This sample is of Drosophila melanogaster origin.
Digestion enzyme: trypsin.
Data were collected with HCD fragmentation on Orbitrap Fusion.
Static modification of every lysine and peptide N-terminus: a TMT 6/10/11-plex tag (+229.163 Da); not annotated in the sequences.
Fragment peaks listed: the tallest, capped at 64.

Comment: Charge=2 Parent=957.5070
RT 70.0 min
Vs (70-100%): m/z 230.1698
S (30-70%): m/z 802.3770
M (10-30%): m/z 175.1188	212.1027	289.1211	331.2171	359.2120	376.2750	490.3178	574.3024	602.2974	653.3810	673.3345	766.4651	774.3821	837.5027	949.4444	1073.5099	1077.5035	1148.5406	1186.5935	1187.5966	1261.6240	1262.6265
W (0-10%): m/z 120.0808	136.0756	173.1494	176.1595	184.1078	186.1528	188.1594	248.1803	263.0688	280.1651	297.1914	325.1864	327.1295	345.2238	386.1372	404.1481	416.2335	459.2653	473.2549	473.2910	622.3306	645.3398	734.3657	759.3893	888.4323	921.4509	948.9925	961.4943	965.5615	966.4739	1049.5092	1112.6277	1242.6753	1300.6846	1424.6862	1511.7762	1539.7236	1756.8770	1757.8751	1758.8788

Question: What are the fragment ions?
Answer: 376.2750 y_1, 490.3178 y_2, 653.3810 y_3, 766.4651 y_4, 837.5027 y_5, 965.5615 y_6, 1112.6277 y_7, 359.2120 b_1, 416.2335 b_2, 473.2549 b_3, 602.2974 b_4, 673.3345 b_5, 802.3770 b_6, 949.4444 b_7, 1077.5035 b_8, 1148.5406 b_9, 1261.6240 b_10, 1424.6862 b_11, 473.2910 y_2-17, 331.2171 a_1, 574.3024 a_4, 645.3398 a_5, 774.3821 a_6, 921.4509 a_7, 1049.5092 a_8, 948.9925 parent-17^2, 120.0808 Imm-F, 136.0756 Imm-Y, 230.1698 tag ion, 1262.6265 b_10 M+1

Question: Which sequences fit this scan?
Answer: EGGEAEFQALYNK - very strong, 99%